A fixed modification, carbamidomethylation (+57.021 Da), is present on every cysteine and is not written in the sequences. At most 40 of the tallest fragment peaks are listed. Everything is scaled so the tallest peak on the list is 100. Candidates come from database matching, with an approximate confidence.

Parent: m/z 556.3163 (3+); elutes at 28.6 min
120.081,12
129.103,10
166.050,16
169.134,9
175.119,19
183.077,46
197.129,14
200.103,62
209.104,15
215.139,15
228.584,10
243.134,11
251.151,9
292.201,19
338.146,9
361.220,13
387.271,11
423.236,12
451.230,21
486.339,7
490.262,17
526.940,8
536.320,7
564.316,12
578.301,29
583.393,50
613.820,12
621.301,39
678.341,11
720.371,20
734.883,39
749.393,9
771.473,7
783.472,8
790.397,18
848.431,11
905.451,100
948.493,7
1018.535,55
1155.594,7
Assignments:
y1 175.119
y3 387.271
y4 486.339
y5 583.393
y5^2 292.201
b2 243.134
a2 215.139
Peptide: ELELKNEEVPVVIR (90%)
Modifications: none
Molecular formula: C74H127N19O24
Calculated mass: 1665.9301 Da
Matched intensity: 16%
Cleavages seen: 5 of 13
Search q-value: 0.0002
Protein match: Centrosomal protein of 152 kDa (CEP152, O94986)
Protein's organism: Homo sapiens
Precursor neutral mass: 1665.927 Da
Order not fixed by the main ion series: E1-L2, E3-V9, V12-I13
Probably co-isolated: AQLEAHLGQVMESVR, charge 3, m/z 556.62; its peaks: b2 200.103, y3 361.220, y4 490.262, y5 621.301, y6 720.371, y7 848.431, y8 905.451, b9 948.493, y9 1018.535, y10 1155.594

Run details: Sample from Homo sapiens. Sample conditions: material: stress granule immunoprecipitate; genotype: FUS wild type; treatment: anti-GFP pull-down (GFP-G3BP1); stress: sodium arsenite 0.5 mM. Proteolysis: trypsin. Spectra were acquired by HCD fragmentation; the instrument was Orbitrap Exploris 480.